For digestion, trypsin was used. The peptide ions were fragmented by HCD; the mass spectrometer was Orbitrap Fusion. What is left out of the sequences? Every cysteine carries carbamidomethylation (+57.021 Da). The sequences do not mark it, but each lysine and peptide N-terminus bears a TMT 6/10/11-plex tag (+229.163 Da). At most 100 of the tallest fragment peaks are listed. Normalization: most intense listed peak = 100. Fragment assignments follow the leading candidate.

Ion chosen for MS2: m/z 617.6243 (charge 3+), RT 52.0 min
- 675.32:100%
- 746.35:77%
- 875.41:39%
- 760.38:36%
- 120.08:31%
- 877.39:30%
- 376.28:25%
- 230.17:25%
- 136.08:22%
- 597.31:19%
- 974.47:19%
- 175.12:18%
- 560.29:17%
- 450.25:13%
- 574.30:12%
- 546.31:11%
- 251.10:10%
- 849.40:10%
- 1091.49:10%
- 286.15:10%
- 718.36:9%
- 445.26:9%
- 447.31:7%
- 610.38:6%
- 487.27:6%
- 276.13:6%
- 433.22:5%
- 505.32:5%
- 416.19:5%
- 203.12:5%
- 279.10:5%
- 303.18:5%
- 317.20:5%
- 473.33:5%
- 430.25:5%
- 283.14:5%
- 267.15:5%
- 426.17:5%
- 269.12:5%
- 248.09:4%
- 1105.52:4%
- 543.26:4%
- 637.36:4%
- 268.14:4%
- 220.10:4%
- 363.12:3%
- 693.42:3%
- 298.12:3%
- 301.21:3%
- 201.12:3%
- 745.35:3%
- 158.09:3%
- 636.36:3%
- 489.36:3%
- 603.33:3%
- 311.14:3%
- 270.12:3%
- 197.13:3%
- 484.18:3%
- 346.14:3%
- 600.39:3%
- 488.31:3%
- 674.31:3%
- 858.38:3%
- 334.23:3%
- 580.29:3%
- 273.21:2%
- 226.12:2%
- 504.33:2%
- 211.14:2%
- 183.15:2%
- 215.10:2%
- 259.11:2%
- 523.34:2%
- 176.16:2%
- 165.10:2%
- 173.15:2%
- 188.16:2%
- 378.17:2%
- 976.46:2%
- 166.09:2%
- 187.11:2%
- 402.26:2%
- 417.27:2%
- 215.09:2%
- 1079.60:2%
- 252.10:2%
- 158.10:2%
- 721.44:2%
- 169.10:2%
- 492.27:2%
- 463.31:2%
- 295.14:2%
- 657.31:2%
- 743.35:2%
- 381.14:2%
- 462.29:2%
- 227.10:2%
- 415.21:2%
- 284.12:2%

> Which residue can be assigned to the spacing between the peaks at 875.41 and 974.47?
The peaks are 99.06 apart, matching valine (V) with residue mass 99.07.

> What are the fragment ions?
- y1, 175.12
- y2, 303.18
- y3, 450.25
- y4, 597.31
- y5, 760.38
- y6, 875.41
- y7, 974.47
- y8, 1105.52
- b1, 317.20
- b2, 445.26
- b3, 560.29
- b4, 675.32
- b5, 746.35
- b6, 877.39
- b7, 976.46
- b8, 1091.49
- y1-NH3, 158.09
- y2-NH3, 286.15
- y3-NH3, 433.22
- y4-NH3, 580.29
- y5-NH3, 743.35
- y6-NH3, 858.38
- b3-NH3, 543.26
- b4-H2O, 657.31
- a2, 417.27
- a5, 718.36
- a6, 849.40
- VD-CO internal, 187.11
- VD internal, 215.10
- DY-CO internal, 251.10
- FF-CO internal, 267.15
- FQ internal, 276.13
- DY internal, 279.10
- YF-CO internal, 283.14
- FF internal, 295.14
- YF internal, 311.14
- MVD internal, 346.14
- VDY internal, 378.17
- DYF internal, 426.17
- imm. F, 120.08
- imm. Y, 136.08
- intact tag, 230.17

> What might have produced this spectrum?
SQDDAMVDYFFQR - high, 99%

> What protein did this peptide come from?
Pumilio homolog 1 (Pum1, A6ISP6), residues 75 to 87.

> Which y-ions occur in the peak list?
y1, y2, y3, y4, y5, y6, y7 and y8.

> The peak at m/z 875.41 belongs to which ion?
m/z 875.41 is due to y6, that is, the last 6 residues (DYFFQR), charge 1+.

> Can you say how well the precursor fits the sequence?
Theoretical m/z = 617.6242, thus error = +0.2 ppm.